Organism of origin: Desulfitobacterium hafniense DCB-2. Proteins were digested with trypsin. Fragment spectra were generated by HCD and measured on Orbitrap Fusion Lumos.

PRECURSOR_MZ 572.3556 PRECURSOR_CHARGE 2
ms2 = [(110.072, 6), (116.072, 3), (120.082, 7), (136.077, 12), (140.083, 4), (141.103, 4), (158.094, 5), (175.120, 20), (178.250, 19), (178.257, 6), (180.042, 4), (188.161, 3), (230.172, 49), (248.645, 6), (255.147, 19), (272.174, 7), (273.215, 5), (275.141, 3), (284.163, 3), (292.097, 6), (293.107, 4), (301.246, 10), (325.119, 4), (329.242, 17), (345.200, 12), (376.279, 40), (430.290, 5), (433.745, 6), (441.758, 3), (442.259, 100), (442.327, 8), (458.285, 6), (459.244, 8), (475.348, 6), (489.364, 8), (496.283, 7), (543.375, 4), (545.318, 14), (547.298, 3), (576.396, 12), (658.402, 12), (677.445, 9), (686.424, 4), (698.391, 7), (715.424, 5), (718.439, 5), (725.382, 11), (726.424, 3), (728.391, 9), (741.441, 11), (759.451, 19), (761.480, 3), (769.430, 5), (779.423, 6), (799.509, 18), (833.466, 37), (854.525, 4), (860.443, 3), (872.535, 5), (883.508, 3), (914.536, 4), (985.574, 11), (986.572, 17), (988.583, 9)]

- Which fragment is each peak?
  158.094 y1-NH3, 175.120 y1, 230.172 whole tag, 255.147 y2-NH3, 272.174 y2, 345.200 b1, 430.290 a2, 458.285 b2, 545.318 b3, 658.402 b4, 686.424 y6, 741.441 b5-H2O, 759.451 b5, 799.509 y7, 854.525 b6-H2O, 872.535 b6

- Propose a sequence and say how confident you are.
  1. [TMT6plex]-DISLTLPR, confident, 99%

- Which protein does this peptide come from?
  UvrABC system protein A (Dhaf_2265, B8FST5), residues 16 to 23.

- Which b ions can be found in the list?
  b1, b2, b3, b4, b5 and b6.